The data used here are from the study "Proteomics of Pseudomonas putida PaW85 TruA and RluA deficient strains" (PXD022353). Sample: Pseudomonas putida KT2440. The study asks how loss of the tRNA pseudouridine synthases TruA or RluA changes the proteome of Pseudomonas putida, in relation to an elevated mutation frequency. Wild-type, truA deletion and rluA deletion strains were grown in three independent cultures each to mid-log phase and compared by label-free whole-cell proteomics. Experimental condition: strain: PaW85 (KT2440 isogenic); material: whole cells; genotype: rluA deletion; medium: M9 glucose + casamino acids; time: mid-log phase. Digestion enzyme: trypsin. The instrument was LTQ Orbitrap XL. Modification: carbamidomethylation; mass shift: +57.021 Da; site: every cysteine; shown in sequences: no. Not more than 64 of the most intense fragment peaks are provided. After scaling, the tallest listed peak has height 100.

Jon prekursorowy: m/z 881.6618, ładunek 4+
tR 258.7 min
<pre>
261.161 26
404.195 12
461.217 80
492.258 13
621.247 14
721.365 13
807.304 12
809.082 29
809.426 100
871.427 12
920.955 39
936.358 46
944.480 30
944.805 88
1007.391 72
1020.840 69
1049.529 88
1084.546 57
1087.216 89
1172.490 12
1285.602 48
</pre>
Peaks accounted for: 461.217 = y4; 1084.546 = b21^2+; 1285.602 = b12; 920.955 = b18^2+; 621.247 = y5; 871.427 = b17^2+; 404.195 = y3
Suggested sequence: HVTDASFEADVLKAEGAVLVDYWAEWCGPCK 90%
Modifications: only the fixed ones
Error: -1.2 ppm
Share of listed intensity explained: 28%
Cleavages seen: 7 of 30
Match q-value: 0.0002
Observed mass: 3522.618 Da